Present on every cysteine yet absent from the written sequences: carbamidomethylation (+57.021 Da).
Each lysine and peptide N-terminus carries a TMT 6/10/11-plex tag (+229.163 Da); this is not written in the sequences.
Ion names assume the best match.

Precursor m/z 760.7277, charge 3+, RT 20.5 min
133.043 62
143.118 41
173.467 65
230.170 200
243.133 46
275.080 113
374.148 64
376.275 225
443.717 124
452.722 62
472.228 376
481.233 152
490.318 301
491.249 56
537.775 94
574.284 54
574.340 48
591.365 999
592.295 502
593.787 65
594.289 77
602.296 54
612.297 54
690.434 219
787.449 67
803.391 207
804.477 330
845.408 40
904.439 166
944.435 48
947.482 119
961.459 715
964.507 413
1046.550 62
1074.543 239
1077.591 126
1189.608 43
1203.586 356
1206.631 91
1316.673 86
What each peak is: 133.043 C(cam) immonium, 230.170 intact tag, 243.133 internal-IE, 275.080 internal-CN, 374.148 internal-CNV, 376.275 y1, 490.318 y2, 491.249 b2, 574.284 b3-18, 574.340 y3-17, 591.365 y3, 592.295 b3, 612.297 internal-PNTGIE, 690.434 y4, 787.449 y5-17, 803.391 b5, 804.477 y5, 904.439 b6, 944.435 b7-17, 947.482 y6-17, 961.459 b7, 964.507 y6, 1046.550 a8, 1074.543 b8, 1077.591 y7, 1189.608 y8-17, 1203.586 b9, 1206.631 y8, 1316.673 b10
Best match: CTTPNTGIEICNVTNK
Certainty: near certain, 99%
Modifications: only the fixed ones | Precursor error: -1.9 ppm | Explained intensity: 84% | Backbone bonds with an ion: 13 of 15 | Species: Chaetomium thermophilum | Neutral mass: 2279.161 Da | Stretches of unproven order: C1-T2, P4-N5

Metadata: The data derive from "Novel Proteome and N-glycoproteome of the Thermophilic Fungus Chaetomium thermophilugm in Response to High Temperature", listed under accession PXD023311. Organism(s): Thermochaetoides thermophila. Sample details: strain: CGMCC 3.17990; material: mycelium; medium: CCM medium; time: 3 days growth; temperature: 30, 50 and 55 °C mixed in one TMT set; fraction: 7. The enzyme used for digestion was trypsin. How were the spectra acquired? On Q Exactive Plus, using HCD.